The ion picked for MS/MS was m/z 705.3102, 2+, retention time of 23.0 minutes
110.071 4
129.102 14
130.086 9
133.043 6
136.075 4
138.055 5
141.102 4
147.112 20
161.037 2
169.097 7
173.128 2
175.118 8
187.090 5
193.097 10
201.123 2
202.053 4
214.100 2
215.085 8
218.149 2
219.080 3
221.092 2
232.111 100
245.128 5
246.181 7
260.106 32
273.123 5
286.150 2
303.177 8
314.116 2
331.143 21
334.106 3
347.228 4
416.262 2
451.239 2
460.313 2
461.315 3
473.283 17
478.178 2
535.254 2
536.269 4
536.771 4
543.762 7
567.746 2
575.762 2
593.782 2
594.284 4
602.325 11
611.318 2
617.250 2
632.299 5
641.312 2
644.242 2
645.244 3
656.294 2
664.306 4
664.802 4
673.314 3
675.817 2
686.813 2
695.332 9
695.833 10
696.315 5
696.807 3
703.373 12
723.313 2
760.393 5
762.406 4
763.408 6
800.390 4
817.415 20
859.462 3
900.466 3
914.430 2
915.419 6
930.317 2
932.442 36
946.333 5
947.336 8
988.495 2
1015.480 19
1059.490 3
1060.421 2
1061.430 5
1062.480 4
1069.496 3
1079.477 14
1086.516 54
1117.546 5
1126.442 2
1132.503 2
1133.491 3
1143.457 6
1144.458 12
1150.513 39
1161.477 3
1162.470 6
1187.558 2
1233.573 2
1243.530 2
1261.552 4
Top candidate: C(+57.02)VAM(+15.99)DNTEGLQR
Chance of being right: 99%
Other candidates: none found
Modifications: carbamidomethylation on C1 and oxidation on M4 | Explained intensity: 59% | Protein: ATP synthase subunit beta (atpD, A0A0H5B424) | Location: 63-74 | Observed mass: 1408.606 Da | Residues whose order the peaks leave open: C1-V2
Peak labels: y1 = 175.118 | y2 = 303.177 | y3 = 416.262 | y4 = 473.283 | y5 = 602.325 | y6 = 703.373 | y7 = 817.415 | y8 = 932.442 | y9 = 1079.477 | y10 = 1150.513 | y10^2 = 575.762 | b2 = 260.106 | b3 = 331.143 | b4 = 478.178 | y2-NH3 = 286.150 | y7-NH3 = 800.390 | y8-H2O = 914.430 | y8-NH3 = 915.419 | y9-CH4SO = 1015.480 | y10-CH4SO = 1086.516 | y10-H2O = 1132.503 | y10-NH3 = 1133.491 | y10-CH4SO^2 = 543.762 | a1 = 133.043 | a2 = 232.111 | precursor-CH4SO^2 = 673.314 | internal AM(+15.99) = 219.080 | internal AM(+15.99)D = 334.106

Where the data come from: Taxonomy: Prevotella intermedia ATCC 25611 = DSM 20706. Recorded for this sample: strain: ATCC 25611; medium: brain-heart infusion and tryptic soy broth with hemin, vitamin K and cysteine; time: 24 h growth. Proteins were cut into peptides with trypsin. Instrument used: Orbitrap Fusion Lumos.